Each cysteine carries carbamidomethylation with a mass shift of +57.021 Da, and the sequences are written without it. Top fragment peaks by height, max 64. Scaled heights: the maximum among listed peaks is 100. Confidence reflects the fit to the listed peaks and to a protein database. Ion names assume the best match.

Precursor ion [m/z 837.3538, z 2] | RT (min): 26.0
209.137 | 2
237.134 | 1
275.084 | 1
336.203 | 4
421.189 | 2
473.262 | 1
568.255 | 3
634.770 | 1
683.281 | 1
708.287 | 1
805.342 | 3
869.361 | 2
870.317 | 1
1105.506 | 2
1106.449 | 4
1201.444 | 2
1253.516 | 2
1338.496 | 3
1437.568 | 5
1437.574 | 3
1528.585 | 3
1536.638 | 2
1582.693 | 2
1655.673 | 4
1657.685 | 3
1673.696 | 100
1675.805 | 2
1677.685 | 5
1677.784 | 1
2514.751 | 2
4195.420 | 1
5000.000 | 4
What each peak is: 209.14 a2; 237.13 b2; 336.20 b3; 421.19 y3; 473.26 b4; 568.26 y4; 683.28 y5; 805.34 b7; 869.36 y6; 1106.45 b9; 1201.44 y9; 1253.52 b10; 1338.50 y10; 1437.57 y11; 1536.64 y12; 1673.70 parent
Match: HVVHGCDWDFCNK
Estimated confidence: secure, 99%
Chemical formula: C72H100N22O21S2; Theoretical neutral mass: 1672.6875 Da; Mass error: +3.3 ppm; Neutral mass: 1672.693 Da

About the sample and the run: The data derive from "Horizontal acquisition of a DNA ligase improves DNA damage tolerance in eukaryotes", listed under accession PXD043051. The sample analysed here came from Adineta vaga. Conditions of this sample: material: whole animal soluble protein extract. The proteins had been digested by trypsin. MS used: timsTOF Pro.